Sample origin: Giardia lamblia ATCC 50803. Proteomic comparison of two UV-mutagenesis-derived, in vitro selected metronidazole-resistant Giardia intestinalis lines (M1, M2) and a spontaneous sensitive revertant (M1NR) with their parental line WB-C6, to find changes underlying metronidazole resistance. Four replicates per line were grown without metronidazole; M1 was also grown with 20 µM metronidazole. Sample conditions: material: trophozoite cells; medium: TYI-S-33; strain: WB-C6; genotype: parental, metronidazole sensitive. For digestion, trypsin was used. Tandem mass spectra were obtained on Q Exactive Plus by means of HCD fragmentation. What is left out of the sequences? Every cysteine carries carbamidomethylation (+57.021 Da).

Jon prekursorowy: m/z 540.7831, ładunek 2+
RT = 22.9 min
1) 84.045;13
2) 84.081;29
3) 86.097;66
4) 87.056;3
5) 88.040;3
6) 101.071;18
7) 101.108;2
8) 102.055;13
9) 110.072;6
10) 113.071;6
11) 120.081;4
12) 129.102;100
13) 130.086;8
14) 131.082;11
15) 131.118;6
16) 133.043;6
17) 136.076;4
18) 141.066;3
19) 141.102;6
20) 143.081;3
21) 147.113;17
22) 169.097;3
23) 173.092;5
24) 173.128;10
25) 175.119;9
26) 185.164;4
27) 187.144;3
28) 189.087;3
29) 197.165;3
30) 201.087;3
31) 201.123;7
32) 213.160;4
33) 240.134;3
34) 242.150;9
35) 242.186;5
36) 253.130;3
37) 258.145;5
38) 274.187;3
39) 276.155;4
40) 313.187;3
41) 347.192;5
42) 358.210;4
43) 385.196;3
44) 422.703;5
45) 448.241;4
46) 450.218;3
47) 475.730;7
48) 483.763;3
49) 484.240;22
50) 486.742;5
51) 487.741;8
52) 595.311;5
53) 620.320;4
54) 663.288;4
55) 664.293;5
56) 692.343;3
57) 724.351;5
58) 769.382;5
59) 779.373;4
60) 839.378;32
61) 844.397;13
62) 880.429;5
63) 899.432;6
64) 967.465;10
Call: IKDEFTAEK (confident, 99%)
Theoretical neutral mass: 1079.5499 Da | Mass error: +1.6 ppm | Cleavages seen: 8 of 8 | Protein: BRO1-like domain-containing protein (GL50803_00103709, A8B3S4) | Protein positions: 597-605 | Taxon: Giardia intestinalis | Order taken from the database: none
Peaks accounted for: 84.045 is imm E-H2O | 84.081 is imm K-NH3 | 86.097 is imm L/I | 88.040 is imm D | 101.108 is imm K | 102.055 is imm E | 120.081 is imm F | 129.102 is y1-H2O | 130.086 is y1-NH3 | 147.113 is y1 | 242.186 is b2 | 258.145 is y2-H2O | 276.155 is y2 | 347.192 is y3 | 448.241 is y4 | 475.730 is y8-NH3++ | 484.240 is y8++ | 595.311 is y5 | 724.351 is y6 | 839.378 is y7 | 967.465 is y8